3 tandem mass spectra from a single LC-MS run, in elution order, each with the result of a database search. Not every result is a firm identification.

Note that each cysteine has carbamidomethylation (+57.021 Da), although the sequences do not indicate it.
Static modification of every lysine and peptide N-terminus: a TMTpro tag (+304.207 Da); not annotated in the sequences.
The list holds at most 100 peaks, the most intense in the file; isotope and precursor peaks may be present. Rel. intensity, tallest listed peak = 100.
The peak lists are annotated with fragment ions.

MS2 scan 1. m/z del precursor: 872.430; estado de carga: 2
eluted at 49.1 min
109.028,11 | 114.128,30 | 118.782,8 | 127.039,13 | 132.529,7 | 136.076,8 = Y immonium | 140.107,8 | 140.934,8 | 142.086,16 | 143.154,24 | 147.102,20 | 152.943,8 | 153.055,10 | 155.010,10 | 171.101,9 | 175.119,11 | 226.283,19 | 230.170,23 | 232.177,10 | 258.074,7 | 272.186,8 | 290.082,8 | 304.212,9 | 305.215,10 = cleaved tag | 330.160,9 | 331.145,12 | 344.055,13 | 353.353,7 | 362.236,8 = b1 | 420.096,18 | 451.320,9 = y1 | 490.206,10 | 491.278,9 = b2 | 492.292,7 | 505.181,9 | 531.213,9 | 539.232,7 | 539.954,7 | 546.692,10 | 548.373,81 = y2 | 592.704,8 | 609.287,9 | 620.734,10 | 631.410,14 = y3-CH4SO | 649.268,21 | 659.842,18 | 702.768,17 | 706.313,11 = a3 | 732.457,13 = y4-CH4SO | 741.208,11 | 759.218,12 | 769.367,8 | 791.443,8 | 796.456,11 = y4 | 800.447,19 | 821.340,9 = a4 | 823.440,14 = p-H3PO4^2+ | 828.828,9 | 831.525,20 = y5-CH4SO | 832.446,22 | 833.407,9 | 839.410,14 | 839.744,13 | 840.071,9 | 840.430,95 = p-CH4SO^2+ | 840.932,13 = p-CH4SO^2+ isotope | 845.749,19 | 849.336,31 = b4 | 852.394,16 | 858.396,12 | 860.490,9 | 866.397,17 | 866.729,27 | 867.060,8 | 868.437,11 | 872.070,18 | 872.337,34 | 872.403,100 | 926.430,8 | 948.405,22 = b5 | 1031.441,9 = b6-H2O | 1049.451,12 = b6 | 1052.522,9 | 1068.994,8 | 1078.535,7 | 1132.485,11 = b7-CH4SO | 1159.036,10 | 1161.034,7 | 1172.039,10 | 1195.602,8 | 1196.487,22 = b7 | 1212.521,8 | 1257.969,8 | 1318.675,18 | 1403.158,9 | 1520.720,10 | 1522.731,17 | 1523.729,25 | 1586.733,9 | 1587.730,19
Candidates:
- GEY(ph)DVTM(ox)PK - near certain, 99%

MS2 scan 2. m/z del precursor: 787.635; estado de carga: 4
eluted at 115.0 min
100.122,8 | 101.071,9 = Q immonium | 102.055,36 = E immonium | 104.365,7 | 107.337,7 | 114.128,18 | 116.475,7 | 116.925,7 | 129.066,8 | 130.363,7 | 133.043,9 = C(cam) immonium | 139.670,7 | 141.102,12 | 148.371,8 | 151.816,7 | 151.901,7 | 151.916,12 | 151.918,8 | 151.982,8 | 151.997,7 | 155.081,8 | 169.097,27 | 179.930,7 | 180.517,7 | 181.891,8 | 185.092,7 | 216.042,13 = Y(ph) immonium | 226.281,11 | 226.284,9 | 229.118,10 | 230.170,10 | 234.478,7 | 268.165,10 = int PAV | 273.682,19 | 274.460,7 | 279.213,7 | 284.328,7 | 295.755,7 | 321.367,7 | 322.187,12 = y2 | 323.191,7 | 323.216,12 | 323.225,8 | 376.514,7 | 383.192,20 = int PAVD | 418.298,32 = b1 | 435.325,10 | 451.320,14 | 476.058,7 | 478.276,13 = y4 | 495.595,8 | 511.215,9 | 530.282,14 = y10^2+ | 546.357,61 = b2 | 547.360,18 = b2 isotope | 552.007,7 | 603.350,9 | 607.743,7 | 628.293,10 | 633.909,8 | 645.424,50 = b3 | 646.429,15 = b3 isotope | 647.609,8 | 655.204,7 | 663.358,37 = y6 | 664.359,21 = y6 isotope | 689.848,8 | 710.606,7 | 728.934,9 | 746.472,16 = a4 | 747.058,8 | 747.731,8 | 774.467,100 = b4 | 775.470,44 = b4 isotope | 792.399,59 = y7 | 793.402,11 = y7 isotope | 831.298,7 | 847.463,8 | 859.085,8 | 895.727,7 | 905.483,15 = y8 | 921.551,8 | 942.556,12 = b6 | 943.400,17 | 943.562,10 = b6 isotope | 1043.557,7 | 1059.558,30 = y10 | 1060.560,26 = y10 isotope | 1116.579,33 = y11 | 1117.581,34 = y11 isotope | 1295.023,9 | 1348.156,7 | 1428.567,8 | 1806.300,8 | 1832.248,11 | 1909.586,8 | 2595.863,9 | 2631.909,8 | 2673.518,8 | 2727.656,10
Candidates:
- LQVEPAVDTSGVQCY(ph)GPGIEGQGVFR - likely, 80%
- LQVEPAVDT(ph)SGVQCYGPGIEGQGVFR - long shot, 10%
- LQVEPAVDTS(ph)GVQCYGPGIEGQGVFR - long shot, 10%
These differ only in where the modification sits.

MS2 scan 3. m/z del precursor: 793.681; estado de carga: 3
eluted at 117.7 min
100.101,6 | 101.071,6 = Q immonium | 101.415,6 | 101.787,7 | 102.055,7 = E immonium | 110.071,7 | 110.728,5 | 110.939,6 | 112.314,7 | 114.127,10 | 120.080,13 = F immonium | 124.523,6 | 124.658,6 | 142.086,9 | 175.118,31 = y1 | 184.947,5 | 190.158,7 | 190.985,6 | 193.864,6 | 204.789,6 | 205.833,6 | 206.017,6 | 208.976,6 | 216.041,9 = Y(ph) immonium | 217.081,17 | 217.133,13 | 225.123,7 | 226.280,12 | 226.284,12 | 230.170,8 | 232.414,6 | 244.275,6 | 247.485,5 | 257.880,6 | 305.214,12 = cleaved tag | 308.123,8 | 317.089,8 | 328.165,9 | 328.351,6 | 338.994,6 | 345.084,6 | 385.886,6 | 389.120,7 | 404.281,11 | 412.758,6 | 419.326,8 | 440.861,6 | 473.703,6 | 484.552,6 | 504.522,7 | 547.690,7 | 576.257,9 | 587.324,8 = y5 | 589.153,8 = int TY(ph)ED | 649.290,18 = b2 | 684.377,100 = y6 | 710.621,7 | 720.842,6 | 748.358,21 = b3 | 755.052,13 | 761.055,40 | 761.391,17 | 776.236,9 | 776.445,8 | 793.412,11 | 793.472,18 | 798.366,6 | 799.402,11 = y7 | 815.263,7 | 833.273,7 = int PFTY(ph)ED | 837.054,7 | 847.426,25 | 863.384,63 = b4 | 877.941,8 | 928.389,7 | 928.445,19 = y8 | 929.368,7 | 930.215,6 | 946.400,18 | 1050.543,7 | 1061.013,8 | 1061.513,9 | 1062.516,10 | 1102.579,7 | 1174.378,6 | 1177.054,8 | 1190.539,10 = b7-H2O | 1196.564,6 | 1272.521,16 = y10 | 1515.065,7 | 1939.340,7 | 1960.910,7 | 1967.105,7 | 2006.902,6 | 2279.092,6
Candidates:
- TY(ph)VDPFTY(ph)EDPNQAVR - very likely, 90%
- TY(ph)VDPFT(ph)YEDPNQAVR - long shot, 5%
These differ only in where the modification sits.

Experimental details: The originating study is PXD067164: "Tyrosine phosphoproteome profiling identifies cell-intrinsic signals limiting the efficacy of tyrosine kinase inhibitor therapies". Sample: Homo sapiens. Conditions of this sample: material: cultured cancer cells; medium: RPMI-1640 with 10% FBS; extract: phosphotyrosine peptide immunoprecipitation then Fe-NTA enrichment. The proteins were cleaved with trypsin. MS2 spectra: HCD, acquired on Orbitrap Exploris 480.